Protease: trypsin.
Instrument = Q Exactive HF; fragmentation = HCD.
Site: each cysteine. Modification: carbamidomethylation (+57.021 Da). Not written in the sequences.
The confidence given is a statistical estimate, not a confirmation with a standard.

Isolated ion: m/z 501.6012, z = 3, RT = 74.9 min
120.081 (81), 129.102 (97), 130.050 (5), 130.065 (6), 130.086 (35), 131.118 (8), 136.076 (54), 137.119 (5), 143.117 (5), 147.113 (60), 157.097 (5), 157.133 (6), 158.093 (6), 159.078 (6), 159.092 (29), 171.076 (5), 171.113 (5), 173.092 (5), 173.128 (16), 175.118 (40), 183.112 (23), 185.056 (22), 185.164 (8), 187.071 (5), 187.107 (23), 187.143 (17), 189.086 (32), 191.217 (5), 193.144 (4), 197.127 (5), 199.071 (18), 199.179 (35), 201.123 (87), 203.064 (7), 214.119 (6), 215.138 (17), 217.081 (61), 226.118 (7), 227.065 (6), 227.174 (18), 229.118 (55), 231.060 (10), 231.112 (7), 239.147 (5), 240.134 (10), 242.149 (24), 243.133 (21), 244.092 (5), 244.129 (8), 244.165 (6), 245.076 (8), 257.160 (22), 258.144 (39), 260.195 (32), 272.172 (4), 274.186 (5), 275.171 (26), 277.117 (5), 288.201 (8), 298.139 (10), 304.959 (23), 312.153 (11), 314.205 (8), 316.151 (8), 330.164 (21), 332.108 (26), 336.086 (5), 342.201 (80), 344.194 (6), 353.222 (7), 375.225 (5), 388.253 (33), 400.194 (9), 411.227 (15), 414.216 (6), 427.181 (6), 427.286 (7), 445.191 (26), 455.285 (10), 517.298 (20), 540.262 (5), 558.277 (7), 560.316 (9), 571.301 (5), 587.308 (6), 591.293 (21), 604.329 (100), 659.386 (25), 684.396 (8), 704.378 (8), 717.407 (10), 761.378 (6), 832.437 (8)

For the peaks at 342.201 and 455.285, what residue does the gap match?
They sit 113.084 apart, and that matches leucine or isoleucine (L/I) (residue mass 113.084).

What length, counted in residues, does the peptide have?
13 residues.

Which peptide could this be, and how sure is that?
LDIISEDISELQK 99%

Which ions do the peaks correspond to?
mz,ion
129.102,y1-H2O
130.086,y1-NH3
147.113,y1
201.123,a2
229.118,b2
257.160,y2-H2O
258.144,y2-NH3
275.171,y2
298.139,internal DIS-H2O
312.153,internal ISE-H2O
314.205,a3
316.151,internal DIS
330.164,internal ISE
332.108,internal SED
342.201,b3
388.253,y3
445.191,internal ISED
455.285,b4
517.298,y4
604.329,y5
717.407,y6
832.437,y7